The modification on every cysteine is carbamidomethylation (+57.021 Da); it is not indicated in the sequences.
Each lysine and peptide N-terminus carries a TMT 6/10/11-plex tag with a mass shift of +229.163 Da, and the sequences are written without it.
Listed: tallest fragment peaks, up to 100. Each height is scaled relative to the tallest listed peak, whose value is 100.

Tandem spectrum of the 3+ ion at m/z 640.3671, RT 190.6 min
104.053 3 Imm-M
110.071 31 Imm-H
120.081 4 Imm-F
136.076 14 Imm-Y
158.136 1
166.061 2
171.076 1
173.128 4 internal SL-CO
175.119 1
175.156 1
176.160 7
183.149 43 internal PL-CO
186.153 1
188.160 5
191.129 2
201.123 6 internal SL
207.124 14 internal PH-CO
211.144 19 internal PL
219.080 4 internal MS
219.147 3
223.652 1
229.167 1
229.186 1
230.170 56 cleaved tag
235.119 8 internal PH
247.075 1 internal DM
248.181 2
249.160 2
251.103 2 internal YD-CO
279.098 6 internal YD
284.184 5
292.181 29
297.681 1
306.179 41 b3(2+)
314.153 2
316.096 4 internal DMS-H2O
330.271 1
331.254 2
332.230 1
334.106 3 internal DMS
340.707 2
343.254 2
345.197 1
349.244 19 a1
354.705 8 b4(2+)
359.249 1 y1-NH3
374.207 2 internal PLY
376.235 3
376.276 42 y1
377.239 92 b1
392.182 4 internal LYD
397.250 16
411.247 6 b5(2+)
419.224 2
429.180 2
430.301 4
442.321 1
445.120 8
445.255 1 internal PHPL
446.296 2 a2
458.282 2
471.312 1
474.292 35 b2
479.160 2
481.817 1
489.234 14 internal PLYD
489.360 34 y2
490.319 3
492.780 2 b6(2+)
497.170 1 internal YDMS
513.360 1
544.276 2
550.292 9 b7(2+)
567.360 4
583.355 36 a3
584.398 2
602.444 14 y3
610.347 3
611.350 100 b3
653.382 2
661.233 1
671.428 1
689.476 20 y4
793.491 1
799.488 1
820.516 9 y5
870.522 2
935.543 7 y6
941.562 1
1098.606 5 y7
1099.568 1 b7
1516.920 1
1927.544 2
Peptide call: FPHPLYDMSLLK
Assignment confidence: 99%
Other candidates: none found
PTMs: only the fixed ones
Molecular formula: C86[13C]8H145N17[15N]2O21S
Explained intensity: 83%
Protein's organism: Homo sapiens
Residues the ladder does not order: none

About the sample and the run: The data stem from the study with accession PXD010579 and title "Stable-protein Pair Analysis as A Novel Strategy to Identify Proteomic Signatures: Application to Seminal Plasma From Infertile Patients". Sample from Homo sapiens. Conditions of this sample: material: seminal plasma. Digestion of the proteins employed trypsin. Data were collected with HCD fragmentation on LTQ Orbitrap Velos.